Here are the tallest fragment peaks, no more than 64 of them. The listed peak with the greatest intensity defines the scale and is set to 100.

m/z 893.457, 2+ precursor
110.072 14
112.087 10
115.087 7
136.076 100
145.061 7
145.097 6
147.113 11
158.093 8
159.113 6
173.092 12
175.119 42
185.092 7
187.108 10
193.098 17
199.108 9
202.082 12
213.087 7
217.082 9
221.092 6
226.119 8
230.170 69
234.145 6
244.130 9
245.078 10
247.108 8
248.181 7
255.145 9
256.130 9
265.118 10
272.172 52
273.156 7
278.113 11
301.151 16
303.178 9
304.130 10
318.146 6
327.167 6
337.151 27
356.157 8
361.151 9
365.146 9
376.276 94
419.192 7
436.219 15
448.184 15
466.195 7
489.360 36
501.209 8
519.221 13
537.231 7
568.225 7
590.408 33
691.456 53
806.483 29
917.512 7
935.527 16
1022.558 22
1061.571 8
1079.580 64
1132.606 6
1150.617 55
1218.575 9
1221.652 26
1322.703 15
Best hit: VSGGYTAAGSEDTTIK(+229.16)
Confidence: very high
Modifications: a TMT 6/10/11-plex tag on K16
Molecular formula: C73[13C]4H125N18[15N]O29
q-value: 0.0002
From protein: Chromosome transmission fidelity 4 (Ctf4, Q494K2)
Position in protein: 102-117
Protein's organism: Drosophila melanogaster
Precursor neutral mass: 1784.899 Da
Order not shown by the fragments: V1-S2
Peak labels: Imm-Y at 136.076, int. SG at 145.061, int. TA-CO at 145.097, a2 at 159.113, int. TA at 173.092, b2 at 187.108, int. GY-CO at 193.098, int. SGG at 202.082, int. SE at 217.082, int. GY at 221.092, b3-H2O at 226.119, intact tag at 230.170, b3 at 244.130, int. ED at 245.078, int. YT-H2O at 247.108, int. YT at 265.118, a4 at 273.156, int. GGY at 278.113, b4 at 301.151, int. SGGY at 365.146, y1 at 376.276, y2 at 489.360, y3 at 590.408, y4 at 691.456, y5 at 806.483, y6-H2O at 917.512, y6 at 935.527, y7 at 1022.558, y8-H2O at 1061.571, y8 at 1079.580, y9-H2O at 1132.606, y9 at 1150.617, y10 at 1221.652, y11 at 1322.703

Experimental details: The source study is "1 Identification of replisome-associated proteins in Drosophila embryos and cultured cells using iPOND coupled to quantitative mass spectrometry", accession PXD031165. The sample was taken from Drosophila melanogaster. Sample details: extract: iPOND streptavidin pull-down of EdU-labelled nascent chromatin; multiplexed conditions: EdU pulse and thymidine chase replicates. Digestion of the proteins employed trypsin. The fragments were produced by HCD.